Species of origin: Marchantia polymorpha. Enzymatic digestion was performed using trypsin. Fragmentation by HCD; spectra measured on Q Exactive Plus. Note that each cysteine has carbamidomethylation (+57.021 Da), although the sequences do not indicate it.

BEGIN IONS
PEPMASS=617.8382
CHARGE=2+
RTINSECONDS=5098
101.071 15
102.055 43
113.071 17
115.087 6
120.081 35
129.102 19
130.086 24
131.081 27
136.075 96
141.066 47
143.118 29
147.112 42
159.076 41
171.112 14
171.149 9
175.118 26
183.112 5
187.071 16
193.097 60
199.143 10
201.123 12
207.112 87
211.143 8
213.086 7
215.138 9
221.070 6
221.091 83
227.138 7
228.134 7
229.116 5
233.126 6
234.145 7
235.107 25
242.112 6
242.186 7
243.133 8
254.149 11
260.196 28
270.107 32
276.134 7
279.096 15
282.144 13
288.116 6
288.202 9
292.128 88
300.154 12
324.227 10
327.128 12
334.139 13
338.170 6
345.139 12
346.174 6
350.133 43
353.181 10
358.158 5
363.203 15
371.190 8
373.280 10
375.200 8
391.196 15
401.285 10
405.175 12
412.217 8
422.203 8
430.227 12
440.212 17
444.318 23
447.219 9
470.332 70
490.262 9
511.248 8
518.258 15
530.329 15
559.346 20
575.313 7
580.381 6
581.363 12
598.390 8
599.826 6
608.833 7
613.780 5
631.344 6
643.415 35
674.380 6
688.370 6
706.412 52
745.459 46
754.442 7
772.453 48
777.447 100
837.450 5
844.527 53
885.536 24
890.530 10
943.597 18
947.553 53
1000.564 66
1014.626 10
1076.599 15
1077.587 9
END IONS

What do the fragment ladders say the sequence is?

For the precursor at m/z 617.8382 in charge state 2+, the neutral mass is 1233.662 Da.

The y-ion series, read from the C-terminus, with a start of 19.018 (water plus a proton):
y1 147.112: +128.094 = K
y2 260.196: +113.084 = L/I
y3 373.280: +113.084 = L/I
y4 444.318: +71.038 = A
y5 559.346: +115.028 = D
y6 706.412: +147.066 = F
y7 777.447: +71.035 = A
y8 890.530: +113.083 = L/I
y9 947.553: +57.023 = G
y10 1076.599: +129.046 = E
Mass difference, last y ion to MH+: 158.07 = a gap, perhaps A + S, or G + T

b ions: N-terminus first, starting mass one proton (1.007):
b2 159.076: +158.069 = a gap, perhaps A + S, or G + T
b3 288.116: +129.040 = E
b4 345.139: +57.023 = G

These singly charged ions give only part of the sequence: [158.069 Da]EGLAFDALLK. Any L could be I.

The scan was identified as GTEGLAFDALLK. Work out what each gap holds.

158.069 Da is GT, whose residues add up to 158.069.
Peptide mass: 1233.661 Da (calculated).

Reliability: secure, 99%
Matched peaks: 102.06 imm(E) | 120.08 imm(F) | 129.10 y1-H2O | 130.09 y1-NH3 | 131.08 a2 | 141.07 b2-H2O | 147.11 y1 | 159.08 b2 | 242.19 y2-H2O | 260.20 y2 | 270.11 b3-H2O | 282.14 internal EGL-H2O | 288.12 b3 | 300.15 internal EGL | 327.13 b4-H2O | 334.14 internal AFD | 345.14 b4 | 371.19 internal EGLA | 373.28 y3 | 405.18 internal AFDA | 440.21 b5-H2O | 444.32 y4 | 447.22 internal LAFD | 511.25 b6-H2O | 559.35 y5 | 608.83 precursor-H2O^2+ | 706.41 y6 | 777.45 y7 | 890.53 y8 | 947.55 y9 | 1076.60 y10